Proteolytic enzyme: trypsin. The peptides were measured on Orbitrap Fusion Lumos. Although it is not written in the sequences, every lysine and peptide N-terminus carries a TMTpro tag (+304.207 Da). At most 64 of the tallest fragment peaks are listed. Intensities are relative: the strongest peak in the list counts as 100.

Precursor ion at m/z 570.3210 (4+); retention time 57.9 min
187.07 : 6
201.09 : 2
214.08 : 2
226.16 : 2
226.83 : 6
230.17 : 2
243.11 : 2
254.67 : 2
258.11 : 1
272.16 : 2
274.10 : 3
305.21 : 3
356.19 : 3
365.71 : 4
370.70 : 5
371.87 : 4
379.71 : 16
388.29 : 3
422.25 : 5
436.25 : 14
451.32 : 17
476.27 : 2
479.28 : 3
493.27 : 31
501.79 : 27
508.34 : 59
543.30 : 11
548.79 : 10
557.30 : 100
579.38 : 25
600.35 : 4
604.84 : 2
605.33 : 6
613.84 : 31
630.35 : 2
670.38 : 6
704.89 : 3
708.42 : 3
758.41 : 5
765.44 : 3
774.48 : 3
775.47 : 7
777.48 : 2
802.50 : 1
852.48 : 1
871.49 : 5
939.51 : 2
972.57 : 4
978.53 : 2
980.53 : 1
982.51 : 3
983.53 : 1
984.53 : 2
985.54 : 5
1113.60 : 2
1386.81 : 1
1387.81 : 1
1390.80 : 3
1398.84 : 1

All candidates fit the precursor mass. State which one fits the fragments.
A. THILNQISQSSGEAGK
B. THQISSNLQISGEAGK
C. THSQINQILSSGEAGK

Selected: C, THSQINQILSSGEAGK.

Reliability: secure
Interpreted peaks:
557.30,b7^2+
508.34,y2
613.84,b8^2+
493.27,b6^2+
579.38,y3
451.32,y1
379.71,b4^2+
436.25,b5^2+
548.79,b7-NH3^2+
187.07,internal GE
605.33,b8-NH3^2+
670.38,b9^2+
758.41,b4
370.70,b4-H2O^2+
871.49,b5
985.54,b6
765.44,y5
704.89,b10-H2O^2+
708.42,y4
305.21,whole tag
356.19,internal QIN
274.10,internal SGE
243.11,internal NQ
630.35,b3
254.67,y2^2+
604.84,b8-H2O^2+
226.16,y1^2+
272.16,b2^2+
1113.60,b7
939.51,y7
201.09,internal EA
258.11,internal GEA
852.48,y6